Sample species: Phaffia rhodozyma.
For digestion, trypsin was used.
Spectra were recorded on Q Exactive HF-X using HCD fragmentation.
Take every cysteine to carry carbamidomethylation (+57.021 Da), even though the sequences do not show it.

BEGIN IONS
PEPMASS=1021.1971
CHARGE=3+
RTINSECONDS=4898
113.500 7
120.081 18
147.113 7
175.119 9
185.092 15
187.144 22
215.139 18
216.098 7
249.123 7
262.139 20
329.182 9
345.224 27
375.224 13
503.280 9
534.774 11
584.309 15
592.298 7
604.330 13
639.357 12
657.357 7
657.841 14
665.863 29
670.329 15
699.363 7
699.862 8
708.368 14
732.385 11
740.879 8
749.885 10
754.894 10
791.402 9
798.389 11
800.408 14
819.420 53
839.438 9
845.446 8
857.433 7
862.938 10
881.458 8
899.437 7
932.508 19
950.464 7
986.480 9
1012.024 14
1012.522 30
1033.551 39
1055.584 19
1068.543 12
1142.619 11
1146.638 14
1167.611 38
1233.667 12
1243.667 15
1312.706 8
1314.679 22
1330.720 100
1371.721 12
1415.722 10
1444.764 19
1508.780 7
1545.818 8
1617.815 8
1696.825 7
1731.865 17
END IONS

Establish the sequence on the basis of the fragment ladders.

The precursor's neutral mass is 3060.569 Da, given m/z 1021.1971 and charge 3+.

Stepping through the y ions from the C-terminus, beginning from water plus a proton (19.018):
y1 147.113: +128.095 = K
y2 262.139: +115.026 = D
y3 375.224: +113.085 = L/I
y4 503.280: +128.056 = Q
y5 604.330: +101.050 = T
y6 732.385: +128.055 = Q
y7 819.420: +87.035 = S
y8 932.508: +113.088 = L/I
y9 1033.551: +101.043 = T
y10 1146.638: +113.087 = L/I
y11 1233.667: +87.029 = S
y12 1330.720: +97.053 = P
y13 1444.764: +114.044 = N
y14 1545.818: +101.054 = T
Beyond the last y ion, up to the whole peptide (MH+): 1515.76 = a stretch of undetermined residues

b fragments, read from the N-terminus, starting with one proton (1.007):
b2 215.139: +214.132 = possibly L/I + T (order not shown)
b3 329.182: +114.043 = N
b? 639.357: +310.175 = a stretch of undetermined residues
b? 1068.543: +429.186 = a stretch of undetermined residues
b? 1167.611: +99.068 = V
b? 1314.679: +147.068 = F
b? 1415.722: +101.043 = T
b? 1617.815: +202.093 = possibly A + M, or T + T (order not shown)
b? 1731.865: +114.050 = N

b 1415.722 plus y 1545.818 differs from the neutral mass plus two protons by 101.04 = T

These steps get as far as [214.132]N[310.175][429.186]VFTTTNPSLTLSQTQLDK, leaving the gaps open. L = Leu or Ile.

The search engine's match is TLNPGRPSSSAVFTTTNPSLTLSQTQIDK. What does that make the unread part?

Gap 214.132 -> TL (214.132)
Gap 310.175 -> PGR (310.175)
Gap 429.186 -> PSSSA (429.186)
Peptide mass: 3060.573 Da (calculated).

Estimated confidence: 99%
Interpreted peaks: immonium F 120.08, y1 147.11, internal PS 185.09, a2 187.14, b2 215.14, internal TN 216.10, internal FT 249.12, y2 262.14, b3 329.18, y3 375.22, y4 503.28, b11++ 534.77, b12++ 584.31, y5 604.33, b6 639.36, y12-NH3++ 657.36, b13++ 657.84, y12++ 665.86, b14-H2O++ 699.36, b14-H2O++ M+1 699.86, b14++ 708.37, y6 732.39, b15-H2O++ 749.89, b16-H2O++ 800.41, y7 819.42, b17-H2O++ 857.43, y8 932.51, y9 1033.55, b11 1068.54, y10 1146.64, b12 1167.61, y11 1233.67, y12-H2O 1312.71, b13 1314.68, y12 1330.72, b14 1415.72, y13 1444.76, y14 1545.82, b16 1617.82, b17 1731.87
Another precursor seems to contribute: FGLSGAHQTSPIGQLSDGLR, charge 2, m/z 1021.02; its peaks: y1 175.12, y3 345.22, b7 670.33, b8 798.39, y8 845.45, b9 899.44, y10 1055.58, y11 1142.62, y12 1243.67, y13 1371.72, y14 1508.78, b17 1696.83